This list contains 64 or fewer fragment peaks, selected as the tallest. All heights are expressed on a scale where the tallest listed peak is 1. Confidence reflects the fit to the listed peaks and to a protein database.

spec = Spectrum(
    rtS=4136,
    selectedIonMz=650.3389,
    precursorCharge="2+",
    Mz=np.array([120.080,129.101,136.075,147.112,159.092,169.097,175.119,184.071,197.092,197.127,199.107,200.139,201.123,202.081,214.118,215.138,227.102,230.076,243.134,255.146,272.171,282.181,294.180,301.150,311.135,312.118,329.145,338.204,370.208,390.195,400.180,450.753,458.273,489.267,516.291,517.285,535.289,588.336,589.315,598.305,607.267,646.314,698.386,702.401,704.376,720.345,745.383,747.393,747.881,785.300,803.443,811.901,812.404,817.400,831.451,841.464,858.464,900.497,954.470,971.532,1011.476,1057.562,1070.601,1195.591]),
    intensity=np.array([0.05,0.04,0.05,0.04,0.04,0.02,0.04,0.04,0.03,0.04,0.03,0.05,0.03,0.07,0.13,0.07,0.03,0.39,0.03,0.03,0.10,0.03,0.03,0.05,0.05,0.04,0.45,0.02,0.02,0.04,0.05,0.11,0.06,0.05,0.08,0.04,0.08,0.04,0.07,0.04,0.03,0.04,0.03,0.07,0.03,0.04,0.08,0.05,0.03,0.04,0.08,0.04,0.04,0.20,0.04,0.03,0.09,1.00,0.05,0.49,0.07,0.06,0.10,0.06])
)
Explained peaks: y1 = 175.119 | y2 = 272.171 | y4 = 458.273 | y5 = 589.315 | y6 = 702.401 | y7 = 803.443 | y8 = 900.497 | y8 2+ = 450.753 | y9 = 971.532 | y10 = 1070.601 | b2 = 230.076 | b3 = 329.145 | b4 = 400.180 | y2-NH3 = 255.146 | b3-H2O = 311.135 | b3-NH3 = 312.118 | b10-NH3 = 1011.476 | a2 = 202.081 | a3 = 301.150 | int. AP = 169.097 | int. VP = 197.127 | int. PT = 199.107 | int. TL = 215.138
Sequence: NDVAPTLMSVPR (prob. 99%)
Modifications: none | Theoretical neutral mass: 1298.6653 Da | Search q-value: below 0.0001 | Source protein: Cadherin-1 (CDH1, P12830) | Observed mass: 1298.663 Da

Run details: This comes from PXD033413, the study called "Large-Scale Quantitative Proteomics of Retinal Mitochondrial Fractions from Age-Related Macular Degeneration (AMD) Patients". organism=Homo sapiens. The proteins had been digested by trypsin. The data come from Orbitrap Fusion Lumos.